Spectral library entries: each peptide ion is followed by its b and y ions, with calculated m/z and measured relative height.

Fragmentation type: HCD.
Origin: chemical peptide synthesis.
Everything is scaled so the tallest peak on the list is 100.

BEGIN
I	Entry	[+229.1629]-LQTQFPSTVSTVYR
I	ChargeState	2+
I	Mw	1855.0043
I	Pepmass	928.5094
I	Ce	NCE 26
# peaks
175.119 | 39 <y1>
338.182 | 10 <y2>
343.254 | 76 <b1>
437.251 | 6 <y3>
471.313 | 60 <b2>
505.269 | 1 <y9 2+>
538.298 | 5 <y4>
572.361 | 30 <b3>
625.330 | 14 <y5>
700.419 | 66 <b4>
724.399 | 6 <y6>
825.446 | 5 <y7>
847.488 | 98 <b5>
944.540 | 2 <b6>
1009.531 | 100 <y9>
1031.572 | 7 <b7>
1132.620 | 8 <b8>
1156.600 | 37 <y10>
1231.688 | 11 <b9>
1284.658 | 19 <y11>
1318.720 | 4 <b10>
1385.706 | 32 <y12>
1513.765 | 33 <y13>
1518.837 | 7 <b12>
1681.900 | 10 <b13>
END

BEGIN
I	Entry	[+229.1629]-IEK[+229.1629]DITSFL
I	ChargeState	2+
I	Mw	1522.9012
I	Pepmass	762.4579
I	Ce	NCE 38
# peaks
279.170 | 7 <y2>
343.254 | 13 <b1>
472.297 | 12 <b2>
472.794 | 100 <b4 2+>
529.337 | 18 <b5 2+>
579.860 | 25 <b6 2+>
623.376 | 26 <b7 2+>
696.911 | 9 <b8 2+>
944.582 | 5 <b4>
1052.619 | 2 <y7>
1057.666 | 1 <b5>
1158.714 | 1 <b6>
1181.661 | 3 <y8>
END

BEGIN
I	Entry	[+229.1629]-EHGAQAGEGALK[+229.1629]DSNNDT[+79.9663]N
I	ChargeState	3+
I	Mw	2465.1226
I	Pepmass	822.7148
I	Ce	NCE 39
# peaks
133.061 | 11 <y1>
248.639 | 18 <b2 2+>
277.150 | 38 <b3 2+>
312.669 | 28 <b4 2+>
359.213 | 30 <b1>
376.698 | 100 <b5 2+>
412.217 | 37 <b6 2+>
440.727 | 31 <b7 2+>
496.272 | 31 <b2>
505.249 | 19 <b8 2+>
533.759 | 45 <b9 2+>
553.293 | 35 <b3>
569.278 | 8 <b10 2+>
624.330 | 67 <b4>
752.389 | 37 <b5>
804.449 | 18 <b12 2+>
823.426 | 18 <b6>
861.962 | 22 <b13 2+>
880.447 | 10 <b7>
962.500 | 12 <b15 2+>
1009.490 | 10 <b8>
1019.521 | 7 <b16 2+>
1066.511 | 8 <b9>
1137.549 | 8 <b10>
1250.633 | 3 <b11>
END

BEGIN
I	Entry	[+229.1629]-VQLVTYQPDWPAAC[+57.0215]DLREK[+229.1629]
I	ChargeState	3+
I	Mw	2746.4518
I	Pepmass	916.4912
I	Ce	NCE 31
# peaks
329.239 | 21 <b1>
331.213 | 1 <y3 2+>
376.276 | 8 <y1>
387.755 | 40 <y4 2+>
445.269 | 2 <y5 2+>
457.297 | 19 <b2>
505.318 | 4 <y2>
560.803 | 2 <y7 2+>
570.381 | 23 <b3>
596.321 | 1 <y8 2+>
644.848 | 24 <y9 2+>
669.450 | 31 <b4>
737.887 | 100 <y10 2+>
770.497 | 22 <b5>
774.503 | 10 <y4>
795.401 | 1 <y11 2+>
843.927 | 27 <y12 2+>
889.530 | 3 <y5>
907.956 | 4 <y13 2+>
933.561 | 13 <b6>
989.488 | 6 <y14 2+>
1040.012 | 12 <y15 2+>
1049.561 | 3 <y6>
1061.619 | 33 <b7>
1089.546 | 8 <y16 2+>
1120.598 | 4 <y7>
1146.088 | 4 <y17 2+>
1186.599 | 1 <b18 2+>
1191.635 | 4 <y8>
1210.118 | 6 <y18 2+>
1273.699 | 31 <b9>
1288.688 | 25 <y9>
1459.778 | 3 <b10>
1474.767 | 5 <y10>
1686.847 | 7 <y12>
1973.963 | 1 <b15>
END

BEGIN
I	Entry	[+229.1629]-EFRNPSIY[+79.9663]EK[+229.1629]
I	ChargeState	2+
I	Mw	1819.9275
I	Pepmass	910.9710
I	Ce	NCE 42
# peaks
359.213 | 86 <b1>
376.276 | 100 <y1>
480.759 | 7 <b6 2+>
505.318 | 32 <y2>
506.281 | 30 <b2>
537.301 | 4 <b7 2+>
658.334 | 3 <y8 2+>
658.816 | 3 <b8 2+>
662.382 | 59 <b3>
731.868 | 11 <y9 2+>
776.425 | 47 <b4>
861.432 | 12 <y4>
873.478 | 2 <b5>
948.464 | 11 <y5>
960.510 | 6 <b6>
1045.517 | 29 <y6>
1073.594 | 3 <b7>
1159.560 | 4 <y7>
1445.666 | 5 <b9>
1462.729 | 4 <y9>
END

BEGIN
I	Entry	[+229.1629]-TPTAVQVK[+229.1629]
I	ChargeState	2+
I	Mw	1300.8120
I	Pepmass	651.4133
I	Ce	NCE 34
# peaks
331.218 | 100 <b1>
376.276 | 51 <y1>
475.344 | 25 <y2>
486.308 | 7 <y7 2+>
529.318 | 7 <b3>
600.355 | 16 <b4>
603.403 | 32 <y3>
699.424 | 14 <b5>
773.508 | 9 <y5>
827.482 | 14 <b6>
874.556 | 4 <y6>
926.551 | 6 <b7>
971.609 | 56 <y7>
END

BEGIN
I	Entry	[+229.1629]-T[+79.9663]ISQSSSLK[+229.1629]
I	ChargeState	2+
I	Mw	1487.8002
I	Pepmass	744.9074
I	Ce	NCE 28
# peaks
376.276 | 80 <y1>
411.184 | 100 <b1>
489.360 | 25 <y2>
524.268 | 19 <b2>
576.392 | 27 <y3>
611.300 | 9 <b3>
663.424 | 33 <y4>
739.359 | 19 <b4>
750.456 | 54 <y5>
878.514 | 23 <y6>
965.547 | 71 <y7>
1078.631 | 51 <y8>
END

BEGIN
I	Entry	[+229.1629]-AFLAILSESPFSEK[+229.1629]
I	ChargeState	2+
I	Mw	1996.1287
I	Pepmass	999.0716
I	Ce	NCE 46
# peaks
301.207 | 100 <b1>
376.276 | 26 <y1>
448.276 | 99 <b2>
505.318 | 8 <y2>
561.360 | 71 <b3>
592.350 | 12 <y3>
632.397 | 66 <b4>
739.419 | 3 <y4>
745.481 | 15 <b5>
836.472 | 9 <y5>
858.565 | 4 <b6>
923.504 | 3 <y6>
945.597 | 1 <b7>
1139.578 | 1 <y8>
END

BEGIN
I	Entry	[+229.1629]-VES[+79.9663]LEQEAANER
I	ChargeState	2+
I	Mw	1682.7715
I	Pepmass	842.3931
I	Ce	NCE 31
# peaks
175.119 | 100 <y1>
304.162 | 16 <y2>
329.239 | 87 <b1>
418.204 | 12 <y3>
458.281 | 87 <b2>
489.242 | 19 <y4>
560.279 | 77 <y5>
689.321 | 18 <y6>
817.380 | 44 <y7>
867.406 | 12 <b5>
946.422 | 23 <y8>
995.465 | 5 <b6>
1059.506 | 32 <y9>
1195.545 | 4 <b8>
END

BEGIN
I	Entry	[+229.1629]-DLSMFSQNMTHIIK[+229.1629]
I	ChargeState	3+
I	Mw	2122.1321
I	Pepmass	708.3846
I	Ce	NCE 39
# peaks
345.197 | 11 <b1>
370.255 | 19 <y4 2+>
376.276 | 50 <y1>
420.779 | 4 <y5 2+>
458.281 | 8 <b2>
486.299 | 2 <y6 2+>
489.360 | 100 <y2>
543.321 | 2 <y7 2+>
545.313 | 19 <b3>
602.444 | 60 <y3>
650.866 | 1 <y9 2+>
676.354 | 44 <b4>
739.503 | 29 <y4>
761.355 | 6 <b11 2+>
817.897 | 3 <b12 2+>
823.422 | 30 <b5>
840.550 | 14 <y5>
874.439 | 1 <b13 2+>
910.454 | 16 <b6>
971.591 | 3 <y6>
1038.513 | 11 <b7>
1085.634 | 3 <y7>
1152.556 | 15 <b8>
1283.596 | 6 <b9>
1384.644 | 6 <b10>
END

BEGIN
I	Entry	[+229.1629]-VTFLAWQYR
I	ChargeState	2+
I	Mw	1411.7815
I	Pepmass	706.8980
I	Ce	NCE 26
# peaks
175.119 | 51 <y1>
329.239 | 100 <b1>
338.182 | 8 <y2>
430.286 | 26 <b2>
466.241 | 7 <y3>
577.355 | 19 <b3>
652.320 | 12 <y4>
690.439 | 36 <b4>
723.357 | 25 <y5>
761.476 | 72 <b5>
836.441 | 18 <y6>
947.555 | 24 <b6>
983.510 | 24 <y7>
1075.614 | 32 <b7>
1084.557 | 97 <y8>
1238.677 | 15 <b8>
END

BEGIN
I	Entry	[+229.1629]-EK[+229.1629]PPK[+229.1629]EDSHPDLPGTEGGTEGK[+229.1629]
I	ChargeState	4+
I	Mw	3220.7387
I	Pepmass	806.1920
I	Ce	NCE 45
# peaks
217.152 | 2 <y2 2+>
358.739 | 13 <b2 2+>
359.213 | 20 <b1>
376.276 | 34 <y1>
433.297 | 100 <y2>
504.639 | 39 <b7 3+>
533.650 | 6 <b8 3+>
562.340 | 45 <y3>
579.336 | 19 <b9 3+>
581.301 | 5 <y10 2+>
634.421 | 4 <b5 2+>
650.030 | 49 <b11 3+>
663.387 | 19 <y4>
698.942 | 9 <b6 2+>
716.471 | 36 <b2>
720.409 | 26 <y5>
756.455 | 78 <b7 2+>
777.430 | 69 <y6>
799.971 | 17 <b8 2+>
813.523 | 5 <b3>
868.501 | 22 <b9 2+>
887.476 | 5 <b19 3+>
906.473 | 19 <y7>
974.541 | 21 <b11 2+>
1007.521 | 6 <y8>
1064.542 | 16 <y9>
1161.595 | 22 <y10>
END